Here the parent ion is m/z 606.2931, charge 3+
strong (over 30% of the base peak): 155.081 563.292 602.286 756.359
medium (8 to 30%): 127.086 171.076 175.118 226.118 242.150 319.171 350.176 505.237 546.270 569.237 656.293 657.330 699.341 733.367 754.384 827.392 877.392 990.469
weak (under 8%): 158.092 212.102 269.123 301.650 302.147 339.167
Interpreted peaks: none
Ranked matches: no peptide assigned

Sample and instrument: The sample was prepared from Homo sapiens. Sample details: material: skin, inner arm (sun-protected); extract: insoluble ECM fraction (CNBr digest). Cleaved with trypsin. Analysis was carried out on LTQ Orbitrap Velos.